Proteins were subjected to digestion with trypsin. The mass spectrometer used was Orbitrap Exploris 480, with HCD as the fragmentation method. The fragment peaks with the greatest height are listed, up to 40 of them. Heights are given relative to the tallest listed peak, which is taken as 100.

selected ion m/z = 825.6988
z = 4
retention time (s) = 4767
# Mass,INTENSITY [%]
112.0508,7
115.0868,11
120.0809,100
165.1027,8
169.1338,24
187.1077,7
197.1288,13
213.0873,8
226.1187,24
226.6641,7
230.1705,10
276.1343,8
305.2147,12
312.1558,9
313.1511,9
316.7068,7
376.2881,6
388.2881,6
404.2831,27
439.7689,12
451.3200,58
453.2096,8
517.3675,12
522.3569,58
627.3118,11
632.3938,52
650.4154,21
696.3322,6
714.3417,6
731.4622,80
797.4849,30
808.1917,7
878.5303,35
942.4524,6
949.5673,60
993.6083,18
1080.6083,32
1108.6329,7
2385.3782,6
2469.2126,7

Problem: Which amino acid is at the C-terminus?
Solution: Lysine, K.

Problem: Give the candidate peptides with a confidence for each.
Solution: [+304.2071]-VIDVFAMPQSGTGVSVEAVDPVFQAK[+304.2071]
Probability correct: 0.99

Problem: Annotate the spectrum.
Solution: 451.3200 = y1; 522.3569 = y2; 650.4154 = y3; 797.4849 = y4; 993.6083 = y6; 1108.6329 = y7; 404.2831 = b1; 517.3675 = b2; 632.3938 = b3; 731.4622 = b4; 878.5303 = b5; 949.5673 = b6; 1080.6083 = b7; 376.2881 = a1; 169.1338 = int. PV-CO; 187.1077 = int. VS; 197.1288 = int. PV; 213.0873 = int. DP; 226.1187 = int. PQ; 276.1343 = int. FQ; 312.1558 = int. VDP; 313.1511 = int. PQS; 120.0809 = imm(F); 305.2147 = whole tag

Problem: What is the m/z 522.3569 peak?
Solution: What appears at m/z 522.3569 is y2, namely the last 2 residues (AK), charge 1+.

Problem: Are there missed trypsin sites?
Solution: No missed sites.

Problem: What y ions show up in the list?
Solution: y1, y2, y3, y4, y6 and y7.